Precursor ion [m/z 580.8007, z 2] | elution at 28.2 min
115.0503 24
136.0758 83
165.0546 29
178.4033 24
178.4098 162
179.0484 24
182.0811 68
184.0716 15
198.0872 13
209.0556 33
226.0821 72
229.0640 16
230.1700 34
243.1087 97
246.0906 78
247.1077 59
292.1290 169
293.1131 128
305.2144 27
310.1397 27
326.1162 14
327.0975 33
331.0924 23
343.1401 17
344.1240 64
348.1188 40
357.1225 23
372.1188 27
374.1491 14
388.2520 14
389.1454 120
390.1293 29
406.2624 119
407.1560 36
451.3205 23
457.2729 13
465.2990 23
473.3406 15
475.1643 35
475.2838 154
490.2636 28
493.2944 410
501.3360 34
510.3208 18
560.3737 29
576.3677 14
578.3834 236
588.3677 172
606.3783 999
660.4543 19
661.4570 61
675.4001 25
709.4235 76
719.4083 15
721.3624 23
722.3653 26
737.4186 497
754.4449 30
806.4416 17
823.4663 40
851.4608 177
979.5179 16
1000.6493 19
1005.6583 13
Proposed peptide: [TMTpro]-TSLMNQY 0.99
Modifications: a TMTpro tag on the N-terminus
Calculated monoisotopic mass: 1159.5868 Da
Species: Homo sapiens
Measured neutral mass: 1159.587 Da
Peptide ends: one end was not made by the enzyme
Residues whose order the peaks leave open: none
Fragment matches: 136.0758 Imm-Y, 182.0811 y_1, 243.1087 int NQ, 246.0906 int MN, 292.1290 y_2-H2O, 293.1131 y_2-NH3, 305.2144 whole tag, 310.1397 y_2, 374.1491 int MNQ, 406.2624 b_1, 407.1560 y_3-NH3, 465.2990 a_2, 475.2838 b_2-H2O, 493.2944 b_2, 578.3834 a_3, 588.3677 b_3-H2O, 606.3783 b_3, 709.4235 a_4, 719.4083 b_4-H2O, 737.4186 b_4, 823.4663 a_5, 851.4608 b_5, 979.5179 b_6

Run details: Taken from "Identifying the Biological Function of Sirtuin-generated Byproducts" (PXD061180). The sample comes from Homo sapiens. Sample details: strain: HCT116; material: cell lysate; extract: soluble fraction after 48-58 °C heat gradient; multiplexed treatments: water control, O-acetyl-ADP-ribose, ADP-ribose, nicotinamide, NAD, AMP (1 mM each). The proteins were cleaved with trypsin. Spectra were acquired by HCD fragmentation; the instrument was Orbitrap Fusion Lumos.